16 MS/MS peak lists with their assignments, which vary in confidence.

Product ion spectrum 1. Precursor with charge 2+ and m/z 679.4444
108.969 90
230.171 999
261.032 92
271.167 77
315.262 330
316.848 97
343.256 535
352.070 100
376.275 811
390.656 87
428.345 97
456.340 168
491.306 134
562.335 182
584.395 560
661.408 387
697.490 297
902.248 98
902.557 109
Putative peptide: [TMT6plex]-LLQLVADK[TMT6plex]
Probability: 0.99
Alternative assignments: nothing close
Precursor error: -0.3 ppm | Bond coverage: 7 of 7 | Protein match: Isochorismatase domain-containing protein 1 (ISOC1, Q96CN7) | Stretches of unproven order: none
Matched peaks:
108.969 90 ?
230.171 999 whole tag
261.032 92 ?
271.167 77 ?
315.262 330 a1
316.848 97 ?
343.256 535 b1
352.070 100 ?
376.275 811 y1
390.656 87 ?
428.345 97 a2
456.340 168 b2
491.306 134 y2
562.335 182 y3
584.395 560 b3
661.408 387 y4
697.490 297 b4
902.248 98 ?
902.557 109 y6

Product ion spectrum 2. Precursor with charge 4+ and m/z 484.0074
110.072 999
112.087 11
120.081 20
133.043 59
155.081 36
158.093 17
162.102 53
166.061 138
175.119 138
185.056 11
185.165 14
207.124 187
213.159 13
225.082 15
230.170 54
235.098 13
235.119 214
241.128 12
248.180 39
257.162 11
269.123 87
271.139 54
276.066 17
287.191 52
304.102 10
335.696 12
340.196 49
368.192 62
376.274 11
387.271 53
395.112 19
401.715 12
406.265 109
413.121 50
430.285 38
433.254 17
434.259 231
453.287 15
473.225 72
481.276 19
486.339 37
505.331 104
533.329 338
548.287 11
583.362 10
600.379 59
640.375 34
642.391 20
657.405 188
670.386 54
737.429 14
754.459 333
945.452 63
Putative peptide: [TMT6plex]-GFVHC[Carbamidomethyl]DPHPGNVLVR
Probability: 0.99
Alternative assignments: nothing close
Precursor error: +0.7 ppm | Bond coverage: 11 of 14 | Protein match: AarF domain-containing protein kinase 1 (ADCK1, Q86TW2) | Stretches of unproven order: C5-D6, P7-H8, L13-V14
Matched peaks:
110.072 999 imm. H
112.087 11 imm. R-NH3
120.081 20 imm. F
133.043 59 imm. C(cam)
155.081 36 int(PG)
158.093 17 y1-NH3
162.102 53 ?
166.061 138 ?
175.119 138 y1
185.056 11 ?
185.165 14 int(VL-CO)
207.124 187 int(PH-CO)
213.159 13 int(VL)
225.082 15 ?
230.170 54 whole tag
235.098 13 ?
235.119 214 int(PH)
241.128 12 ?
248.180 39 ?
257.162 11 y2-NH3
269.123 87 int(PGN)
271.139 54 int(GNV)
276.066 17 int(C[Carbamidomethyl]D)
287.191 52 b1
304.102 10 ?
335.696 12 b4++
340.196 49 ?
368.192 62 int(PGNV)
376.274 11 ?
387.271 53 y3
395.112 19 ?
401.715 12 ?
406.265 109 a2
413.121 50 int(HC[Carbamidomethyl]D)
430.285 38 ?
433.254 17 ?
434.259 231 b2
453.287 15 ?
473.225 72 b6++
481.276 19 int(PGNVL)
486.339 37 y4
505.331 104 a3
533.329 338 b3
548.287 11 ?
583.362 10 y5-NH3
600.379 59 y5
640.375 34 y6-NH3
642.391 20 a4
657.405 188 y6
670.386 54 b4
737.429 14 y7-NH3
754.459 333 y7
945.452 63 b6

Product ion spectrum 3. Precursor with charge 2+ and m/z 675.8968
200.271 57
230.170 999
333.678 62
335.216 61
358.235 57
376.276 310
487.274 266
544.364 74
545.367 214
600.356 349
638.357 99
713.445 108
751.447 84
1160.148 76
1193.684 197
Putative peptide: [TMT6plex]-QEIIMMK[TMT6plex]
Probability: 0.99
Alternative assignments: nothing close
Precursor error: -1.9 ppm | Bond coverage: 5 of 6 | Protein match: Mitogen-activated protein kinase kinase kinase kinase 3 (MAP4K3, Q8IVH8) | Stretches of unproven order: none
Matched peaks:
200.271 57 ?
230.170 999 whole tag
333.678 62 ?
335.216 61 ?
358.235 57 b1
376.276 310 y1
487.274 266 b2
544.364 74 ?
545.367 214 ?
600.356 349 b3
638.357 99 y3
713.445 108 b4
751.447 84 y4
1160.148 76 ?
1193.684 197 ?

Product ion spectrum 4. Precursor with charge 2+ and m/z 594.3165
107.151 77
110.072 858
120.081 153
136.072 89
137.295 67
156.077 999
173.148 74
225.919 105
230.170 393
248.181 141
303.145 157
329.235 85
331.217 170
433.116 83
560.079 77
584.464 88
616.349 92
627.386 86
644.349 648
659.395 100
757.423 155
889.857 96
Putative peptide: [TMT6plex]-TPSEIQFH
Probability: 0.99
Alternative assignments: nothing close
Precursor error: -0.1 ppm | Bond coverage: 5 of 7 | Protein match: Mitogen-activated protein kinase kinase kinase kinase 2 (MAP4K2, Q12851) | Stretches of unproven order: P2-E4
Matched peaks:
107.151 77 ?
110.072 858 imm. H
120.081 153 imm. F
136.072 89 ?
137.295 67 ?
156.077 999 y1
173.148 74 ?
225.919 105 ?
230.170 393 whole tag
248.181 141 ?
303.145 157 y2
329.235 85 ?
331.217 170 b1
433.116 83 ?
560.079 77 ?
584.464 88 ?
616.349 92 a4
627.386 86 ?
644.349 648 b4
659.395 100 ?
757.423 155 b5
889.857 96 ?

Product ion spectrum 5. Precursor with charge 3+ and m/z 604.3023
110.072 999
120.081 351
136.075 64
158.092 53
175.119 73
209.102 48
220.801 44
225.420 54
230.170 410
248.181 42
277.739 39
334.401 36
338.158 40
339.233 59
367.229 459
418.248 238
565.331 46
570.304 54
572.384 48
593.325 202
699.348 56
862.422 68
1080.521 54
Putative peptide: [TMT6plex]-HPEHAFYEFTFR as its M+1 isotope
Probability: 0.99
Alternative assignments: nothing close
Bond coverage: 7 of 11 | Stretches of unproven order: P2-E3, A5-F6, F9-F11
Matched peaks:
110.072 999 imm. H
120.081 351 imm. F
136.075 64 imm. Y
158.092 53 y1-NH3
175.119 73 y1
209.102 48 int(HA)
220.801 44 ?
225.420 54 ?
230.170 410 whole tag
248.181 42 ?
277.739 39 ?
334.401 36 ?
338.158 40 ?
339.233 59 a1
367.229 459 b1
418.248 238 ?
565.331 46 a3
570.304 54 y4
572.384 48 ?
593.325 202 b3
699.348 56 y5
862.422 68 y6
1080.521 54 y8

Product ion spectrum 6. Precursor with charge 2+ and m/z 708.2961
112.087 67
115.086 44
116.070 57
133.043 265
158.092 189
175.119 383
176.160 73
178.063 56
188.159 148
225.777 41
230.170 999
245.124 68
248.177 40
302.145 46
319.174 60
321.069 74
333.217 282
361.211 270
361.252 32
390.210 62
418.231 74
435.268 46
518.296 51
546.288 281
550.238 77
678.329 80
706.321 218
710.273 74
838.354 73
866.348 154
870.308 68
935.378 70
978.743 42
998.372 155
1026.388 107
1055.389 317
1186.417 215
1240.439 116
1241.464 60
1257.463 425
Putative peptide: [TMT6plex]-MGQC[Carbamidomethyl]C[Carbamidomethyl]C[Carbamidomethyl]AGSR
Probability: 0.99
Alternative assignments: nothing close
Precursor error: -0.0 ppm | Bond coverage: 8 of 9 | Protein match: Aldehyde dehydrogenase X, mitochondrial (ALDH1B1, P30837) | Stretches of unproven order: G8-S9
Matched peaks:
112.087 67 imm. R-NH3
115.086 44 ?
116.070 57 ?
133.043 265 imm. C(cam)
158.092 189 y1-NH3
175.119 383 y1
176.160 73 ?
178.063 56 ?
188.159 148 ?
225.777 41 ?
230.170 999 whole tag
245.124 68 y2-NH3
248.177 40 ?
302.145 46 y3-NH3
319.174 60 y3
321.069 74 int(C[Carbamidomethyl]C[Carbamidomethyl])
333.217 282 a1
361.211 270 b1
361.252 32 ?
390.210 62 y4
418.231 74 b2
435.268 46 ?
518.296 51 a3
546.288 281 b3
550.238 77 y5
678.329 80 a4
706.321 218 b4
710.273 74 y6
838.354 73 a5
866.348 154 b5
870.308 68 y7
935.378 70 ?
978.743 42 ?
998.372 155 y8
1026.388 107 b6
1055.389 317 y9
1186.417 215 ?
1240.439 116 ?
1241.464 60 b9
1257.463 425 ?

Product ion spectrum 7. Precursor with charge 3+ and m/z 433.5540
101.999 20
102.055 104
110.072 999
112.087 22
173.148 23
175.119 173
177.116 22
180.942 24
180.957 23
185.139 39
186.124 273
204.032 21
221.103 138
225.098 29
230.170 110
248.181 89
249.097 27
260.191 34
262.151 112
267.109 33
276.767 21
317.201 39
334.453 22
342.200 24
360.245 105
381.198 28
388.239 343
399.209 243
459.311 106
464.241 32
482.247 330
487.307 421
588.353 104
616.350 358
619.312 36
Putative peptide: [TMT6plex]-SAVEHM[Oxidation]HSR
Probability: 0.99
Alternative assignments: nothing close
Precursor error: +0.1 ppm | Bond coverage: 7 of 8 | Protein match: Serine/threonine-protein kinase Nek6 (NEK6, Q9HC98) | Stretches of unproven order: H5-M6
Matched peaks:
101.999 20 ?
102.055 104 imm. E
110.072 999 imm. H
112.087 22 imm. R-NH3
173.148 23 ?
175.119 173 y1
177.116 22 ?
180.942 24 ?
180.957 23 ?
185.139 39 ?
186.124 273 ?
204.032 21 ?
221.103 138 ?
225.098 29 int(HS)
230.170 110 whole tag
248.181 89 ?
249.097 27 int(EH-H2O)
260.191 34 ?
262.151 112 y2
267.109 33 int(EH)
276.767 21 ?
317.201 39 b1
334.453 22 ?
342.200 24 ?
360.245 105 a2
381.198 28 y3-H2O
388.239 343 b2
399.209 243 y3
459.311 106 a3
464.241 32 ?
482.247 330 y4-CH4SO
487.307 421 b3
588.353 104 a4
616.350 358 b4
619.312 36 ?

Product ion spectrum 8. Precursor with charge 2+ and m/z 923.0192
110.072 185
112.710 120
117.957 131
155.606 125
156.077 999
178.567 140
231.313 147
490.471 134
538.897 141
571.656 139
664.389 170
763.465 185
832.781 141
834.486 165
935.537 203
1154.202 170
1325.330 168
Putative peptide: [TMT6plex]-SAIYVATVETLAQLH
Probability: 0.90
Alternative assignments: nothing close
Precursor error: -0.4 ppm | Bond coverage: 5 of 14 | Protein match: Acyl-CoA dehydrogenase family member 11 (ACAD11, Q709F0) | Stretches of unproven order: S1-Y4, V8-L14
Matched peaks:
110.072 185 imm. H
112.710 120 ?
117.957 131 ?
155.606 125 ?
156.077 999 y1
178.567 140 ?
231.313 147 ?
490.471 134 ?
538.897 141 ?
571.656 139 ?
664.389 170 b4
763.465 185 b5
832.781 141 ?
834.486 165 b6
935.537 203 b7
1154.202 170 ?
1325.330 168 ?

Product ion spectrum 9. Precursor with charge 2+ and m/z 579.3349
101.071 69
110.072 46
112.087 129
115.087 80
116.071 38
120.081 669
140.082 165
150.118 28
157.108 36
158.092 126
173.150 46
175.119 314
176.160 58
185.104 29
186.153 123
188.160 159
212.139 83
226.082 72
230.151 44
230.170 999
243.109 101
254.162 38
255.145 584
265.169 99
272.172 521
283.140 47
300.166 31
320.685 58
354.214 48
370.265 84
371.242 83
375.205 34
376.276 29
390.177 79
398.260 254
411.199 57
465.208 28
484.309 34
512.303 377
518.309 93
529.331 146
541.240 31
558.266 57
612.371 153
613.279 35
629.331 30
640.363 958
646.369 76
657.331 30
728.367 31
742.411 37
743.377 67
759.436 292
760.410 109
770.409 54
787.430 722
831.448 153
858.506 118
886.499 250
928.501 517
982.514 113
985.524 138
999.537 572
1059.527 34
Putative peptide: [TMT6plex]-PANQFVPR
Probability: 0.99
Alternative assignments: nothing close
Precursor error: -0.3 ppm | Bond coverage: 7 of 7 | Protein match: Casein kinase II subunit beta (CSNK2B, P67870) | Stretches of unproven order: none
Matched peaks:
101.071 69 imm. Q
110.072 46 ?
112.087 129 imm. R-NH3
115.087 80 ?
116.071 38 ?
120.081 669 imm. F
140.082 165 ?
150.118 28 ?
157.108 36 y1-H2O
158.092 126 y1-NH3
173.150 46 ?
175.119 314 y1
176.160 58 ?
185.104 29 ?
186.153 123 ?
188.160 159 ?
212.139 83 ?
226.082 72 ?
230.151 44 ?
230.170 999 whole tag
243.109 101 int(NQ)
254.162 38 y2-H2O
255.145 584 y2-NH3
265.169 99 ?
272.172 521 y2
283.140 47 ?
300.166 31 ?
320.685 58 ?
354.214 48 y3-NH3
370.265 84 a2
371.242 83 y3
375.205 34 int(QFV)
376.276 29 ?
390.177 79 int(NQF)
398.260 254 b2
411.199 57 ?
465.208 28 ?
484.309 34 a3
512.303 377 b3
518.309 93 y4
529.331 146 ?
541.240 31 ?
558.266 57 ?
612.371 153 a4
613.279 35 ?
629.331 30 ?
640.363 958 b4
646.369 76 y5
657.331 30 ?
728.367 31 ?
742.411 37 ?
743.377 67 y6-NH3
759.436 292 a5
760.410 109 y6
770.409 54 b5-NH3
787.430 722 b5
831.448 153 y7
858.506 118 a6
886.499 250 b6
928.501 517 ?
982.514 113 ?
985.524 138 ?
999.537 572 ?
1059.527 34 ?

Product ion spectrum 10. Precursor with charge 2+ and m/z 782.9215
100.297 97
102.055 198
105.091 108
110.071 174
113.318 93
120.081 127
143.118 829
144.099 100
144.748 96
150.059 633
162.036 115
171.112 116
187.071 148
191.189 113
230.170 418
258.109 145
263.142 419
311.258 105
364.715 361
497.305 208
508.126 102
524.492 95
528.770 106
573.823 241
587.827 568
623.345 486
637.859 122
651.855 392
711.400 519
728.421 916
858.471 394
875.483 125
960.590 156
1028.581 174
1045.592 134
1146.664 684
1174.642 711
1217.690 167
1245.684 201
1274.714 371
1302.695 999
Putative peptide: [TMT6plex]-QRVDFLGEAGIM
Probability: 0.99
Alternative assignments: nothing close
Precursor error: +0.2 ppm | Bond coverage: 7 of 11 | Protein match: Ephrin type-A receptor 2 (EPHA2, P29317) | Stretches of unproven order: Q1-D4, L6-G7
Matched peaks:
100.297 97 ?
102.055 198 imm. E
105.091 108 ?
110.071 174 ?
113.318 93 ?
120.081 127 imm. F
143.118 829 int(LG-CO)
144.099 100 ?
144.748 96 ?
150.059 633 y1
162.036 115 ?
171.112 116 int(LG)
187.071 148 int(GE)
191.189 113 ?
230.170 418 whole tag
258.109 145 int(GEA)
263.142 419 y2
311.258 105 ?
364.715 361 ?
497.305 208 b2-NH3
508.126 102 ?
524.492 95 ?
528.770 106 ?
573.823 241 ?
587.827 568 b8++
623.345 486 b9++
637.859 122 ?
651.855 392 b10++
711.400 519 b4-NH3
728.421 916 b4
858.471 394 b5-NH3
875.483 125 b5
960.590 156 ?
1028.581 174 b7-NH3
1045.592 134 b7
1146.664 684 ?
1174.642 711 b8
1217.690 167 a9
1245.684 201 b9
1274.714 371 a10
1302.695 999 b10

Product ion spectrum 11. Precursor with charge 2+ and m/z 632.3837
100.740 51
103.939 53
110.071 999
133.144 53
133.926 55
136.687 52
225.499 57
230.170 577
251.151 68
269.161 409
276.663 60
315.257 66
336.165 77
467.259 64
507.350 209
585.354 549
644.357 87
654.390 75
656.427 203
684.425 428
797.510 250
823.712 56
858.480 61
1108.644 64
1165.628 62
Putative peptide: [TMT6plex]-GIGQVLPTHL
Probability: 0.60
Alternative assignments: something unlisted - 0.40
Matched peaks:
100.740 51 ?
103.939 53 ?
110.071 999 imm. H
133.144 53 ?
133.926 55 ?
136.687 52 ?
225.499 57 ?
230.170 577 whole tag
251.151 68 y2-H2O
269.161 409 y2
276.663 60 ?
315.257 66 ?
336.165 77 int(PTH)
467.259 64 y4
507.350 209 ?
585.354 549 b4
644.357 87 ?
654.390 75 ?
656.427 203 a5
684.425 428 b5
797.510 250 b6
823.712 56 ?
858.480 61 ?
1108.644 64 ?
1165.628 62 ?

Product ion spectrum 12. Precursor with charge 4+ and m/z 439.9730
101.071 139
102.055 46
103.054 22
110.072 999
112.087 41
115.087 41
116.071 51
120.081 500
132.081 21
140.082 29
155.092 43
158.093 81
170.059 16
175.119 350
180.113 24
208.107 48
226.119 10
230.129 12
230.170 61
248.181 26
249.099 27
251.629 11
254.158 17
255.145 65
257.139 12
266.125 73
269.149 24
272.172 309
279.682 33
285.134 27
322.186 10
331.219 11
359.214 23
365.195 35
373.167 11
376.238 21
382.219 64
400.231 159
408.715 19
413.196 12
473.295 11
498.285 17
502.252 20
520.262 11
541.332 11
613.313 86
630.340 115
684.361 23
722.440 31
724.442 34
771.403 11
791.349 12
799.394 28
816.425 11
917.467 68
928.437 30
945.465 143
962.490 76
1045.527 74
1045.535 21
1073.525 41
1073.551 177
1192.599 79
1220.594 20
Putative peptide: [TMT6plex]-ERDWEQFHQPR
Probability: 0.99
Alternative assignments: nothing close
Precursor error: -0.9 ppm | Bond coverage: 9 of 10 | Protein match: dCTP pyrophosphatase 1 (DCTPP1, Q9H773) | Stretches of unproven order: R2-D3
Matched peaks:
101.071 139 imm. Q
102.055 46 imm. E
103.054 22 ?
110.072 999 imm. H
112.087 41 imm. R-NH3
115.087 41 ?
116.071 51 ?
120.081 500 imm. F
132.081 21 ?
140.082 29 ?
155.092 43 ?
158.093 81 y1-NH3
170.059 16 ?
175.119 350 y1
180.113 24 ?
208.107 48 ?
226.119 10 int(QP)
230.129 12 ?
230.170 61 whole tag
248.181 26 ?
249.099 27 ?
251.629 11 ?
254.158 17 ?
255.145 65 y2-NH3
257.139 12 int(FH-CO)
266.125 73 int(HQ)
269.149 24 y4++
272.172 309 y2
279.682 33 ?
285.134 27 int(FH)
322.186 10 ?
331.219 11 a1
359.214 23 b1
365.195 35 ?
373.167 11 ?
376.238 21 ?
382.219 64 y3-H2O
400.231 159 y3
408.715 19 b4++
413.196 12 int(QFH)
473.295 11 ?
498.285 17 b2-NH3
502.252 20 ?
520.262 11 y4-NH3
541.332 11 ?
613.313 86 b3-NH3
630.340 115 b3
684.361 23 y5
722.440 31 ?
724.442 34 ?
771.403 11 ?
791.349 12 ?
799.394 28 b4-NH3
816.425 11 b4
917.467 68 a5
928.437 30 b5-NH3
945.465 143 b5
962.490 76 ?
1045.527 74 a6
1045.535 21 ?
1073.525 41 b6
1073.551 177 ?
1192.599 79 a7
1220.594 20 b7

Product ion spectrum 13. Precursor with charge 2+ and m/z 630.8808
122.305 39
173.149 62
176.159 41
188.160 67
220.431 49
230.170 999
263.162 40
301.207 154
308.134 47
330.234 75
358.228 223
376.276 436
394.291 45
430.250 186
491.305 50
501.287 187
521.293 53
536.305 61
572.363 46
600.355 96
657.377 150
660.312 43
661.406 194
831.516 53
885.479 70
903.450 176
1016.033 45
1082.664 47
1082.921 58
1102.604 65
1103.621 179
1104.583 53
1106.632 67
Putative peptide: [TMT6plex]-AEAVGIDK[TMT6plex]
Probability: 0.99
Alternative assignments: nothing close
Precursor error: -1.6 ppm | Bond coverage: 7 of 7 | Protein match: Fibroblast growth factor receptor 2 (FGFR2, P21802) | Stretches of unproven order: none
Matched peaks:
122.305 39 ?
173.149 62 ?
176.159 41 ?
188.160 67 ?
220.431 49 ?
230.170 999 whole tag
263.162 40 ?
301.207 154 b1
308.134 47 ?
330.234 75 ?
358.228 223 ?
376.276 436 y1
394.291 45 ?
430.250 186 b2
491.305 50 y2
501.287 187 b3
521.293 53 ?
536.305 61 ?
572.363 46 a4
600.355 96 b4
657.377 150 b5
660.312 43 ?
661.406 194 y4
831.516 53 y6
885.479 70 b7
903.450 176 ?
1016.033 45 ?
1082.664 47 ?
1082.921 58 ?
1102.604 65 ?
1103.621 179 ?
1104.583 53 ?
1106.632 67 ?

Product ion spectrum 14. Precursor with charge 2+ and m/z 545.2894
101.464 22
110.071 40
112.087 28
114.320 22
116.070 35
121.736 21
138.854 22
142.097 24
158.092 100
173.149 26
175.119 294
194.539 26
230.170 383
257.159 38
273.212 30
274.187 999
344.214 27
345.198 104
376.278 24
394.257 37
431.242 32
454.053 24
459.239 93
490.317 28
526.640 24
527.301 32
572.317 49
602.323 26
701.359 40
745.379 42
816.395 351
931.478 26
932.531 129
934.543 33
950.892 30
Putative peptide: [TMT6plex]-N[Deamidated]NIEDVR
Probability: 0.98
Alternative assignments: nothing close
Precursor error: -2.1 ppm | Bond coverage: 6 of 6 | Protein match: Cyclin-G-associated kinase (GAK, O14976) | Stretches of unproven order: none
Matched peaks:
101.464 22 ?
110.071 40 ?
112.087 28 imm. R-NH3
114.320 22 ?
116.070 35 ?
121.736 21 ?
138.854 22 ?
142.097 24 ?
158.092 100 y1-NH3
173.149 26 ?
175.119 294 y1
194.539 26 ?
230.170 383 whole tag
257.159 38 y2-NH3
273.212 30 ?
274.187 999 y2
344.214 27 ?
345.198 104 b1
376.278 24 ?
394.257 37 ?
431.242 32 a2
454.053 24 ?
459.239 93 b2
490.317 28 ?
526.640 24 ?
527.301 32 ?
572.317 49 b3
602.323 26 ?
701.359 40 b4
745.379 42 y6
816.395 351 b5
931.478 26 ?
932.531 129 ?
934.543 33 ?
950.892 30 ?

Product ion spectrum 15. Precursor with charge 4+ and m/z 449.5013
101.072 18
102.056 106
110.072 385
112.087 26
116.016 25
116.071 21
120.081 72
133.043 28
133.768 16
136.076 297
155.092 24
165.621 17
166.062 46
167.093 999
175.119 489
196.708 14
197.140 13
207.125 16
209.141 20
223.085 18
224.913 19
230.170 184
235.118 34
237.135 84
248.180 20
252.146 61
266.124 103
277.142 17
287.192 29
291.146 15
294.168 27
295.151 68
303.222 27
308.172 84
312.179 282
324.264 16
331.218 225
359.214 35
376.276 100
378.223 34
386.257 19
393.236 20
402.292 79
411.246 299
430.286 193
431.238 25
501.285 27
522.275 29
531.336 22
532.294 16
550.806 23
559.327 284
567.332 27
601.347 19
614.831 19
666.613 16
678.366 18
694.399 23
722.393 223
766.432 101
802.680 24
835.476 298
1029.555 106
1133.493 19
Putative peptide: [TMT6plex]-TVEYLH[Carbamidomethyl]AQGVVHR
Probability: 0.90
Alternative assignments: nothing close
Precursor error: +1.2 ppm | Bond coverage: 11 of 12 | Protein match: Ribosomal protein S6 kinase alpha-3 (RPS6KA3, P51812) | Stretches of unproven order: G9-V10
Matched peaks:
101.072 18 imm. Q
102.056 106 imm. E
110.072 385 imm. H
112.087 26 imm. R-NH3
116.016 25 ?
116.071 21 ?
120.081 72 ?
133.043 28 ?
133.768 16 ?
136.076 297 imm. Y
155.092 24 ?
165.621 17 ?
166.062 46 ?
167.093 999 ?
175.119 489 y1
196.708 14 ?
197.140 13 ?
207.125 16 ?
209.141 20 int(VH-CO)
223.085 18 ?
224.913 19 ?
230.170 184 whole tag
235.118 34 ?
237.135 84 int(VH)
248.180 20 ?
252.146 61 ?
266.124 103 int(H[Carbamidomethyl]A)
277.142 17 ?
287.192 29 ?
291.146 15 ?
294.168 27 y2-H2O
295.151 68 y2-NH3
303.222 27 a1
308.172 84 int(LH[Carbamidomethyl])
312.179 282 y2
324.264 16 ?
331.218 225 b1
359.214 35 ?
376.276 100 ?
378.223 34 ?
386.257 19 ?
393.236 20 y3-H2O
402.292 79 a2
411.246 299 y3
430.286 193 b2
431.238 25 ?
501.285 27 ?
522.275 29 ?
531.336 22 a3
532.294 16 ?
550.806 23 b7++
559.327 284 b3
567.332 27 y5
601.347 19 ?
614.831 19 b8++
666.613 16 ?
678.366 18 y6-NH3
694.399 23 a4
722.393 223 b4
766.432 101 y7
802.680 24 ?
835.476 298 b5
1029.555 106 b6
1133.493 19 ?

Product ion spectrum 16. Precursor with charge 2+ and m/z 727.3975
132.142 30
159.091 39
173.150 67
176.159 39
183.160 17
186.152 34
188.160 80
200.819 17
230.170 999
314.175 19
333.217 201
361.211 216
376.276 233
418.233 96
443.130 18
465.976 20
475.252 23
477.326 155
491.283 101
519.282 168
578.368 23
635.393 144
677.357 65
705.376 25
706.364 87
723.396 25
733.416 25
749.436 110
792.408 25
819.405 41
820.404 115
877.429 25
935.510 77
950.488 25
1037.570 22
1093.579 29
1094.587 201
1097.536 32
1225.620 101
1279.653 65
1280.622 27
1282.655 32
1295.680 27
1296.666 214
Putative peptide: [TMT6plex]-MGTWNGTTK[TMT6plex]
Probability: 0.99
Alternative assignments: nothing close
Precursor error: +0.3 ppm | Bond coverage: 8 of 8 | Protein match: Tyrosine-protein kinase Yes (YES1, P07947) | Stretches of unproven order: none
Matched peaks:
132.142 30 ?
159.091 39 imm. W
173.150 67 ?
176.159 39 ?
183.160 17 ?
186.152 34 ?
188.160 80 ?
200.819 17 ?
230.170 999 whole tag
314.175 19 ?
333.217 201 a1
361.211 216 b1
376.276 233 y1
418.233 96 b2
443.130 18 ?
465.976 20 ?
475.252 23 ?
477.326 155 y2
491.283 101 a3
519.282 168 b3
578.368 23 y3
635.393 144 y4
677.357 65 ?
705.376 25 ?
706.364 87 ?
723.396 25 ?
733.416 25 ?
749.436 110 y5
792.408 25 ?
819.405 41 b5
820.404 115 ?
877.429 25 ?
935.510 77 y6
950.488 25 ?
1037.570 22 ?
1093.579 29 y8
1094.587 201 ?
1097.536 32 ?
1225.620 101 ?
1279.653 65 ?
1280.622 27 ?
1282.655 32 ?
1295.680 27 ?
1296.666 214 ?

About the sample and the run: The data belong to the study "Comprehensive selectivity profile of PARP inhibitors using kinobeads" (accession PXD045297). Organism of origin: Homo sapiens. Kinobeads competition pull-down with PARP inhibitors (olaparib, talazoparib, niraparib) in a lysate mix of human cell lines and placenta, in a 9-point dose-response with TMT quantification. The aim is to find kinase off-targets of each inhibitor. enzyme=trypsin.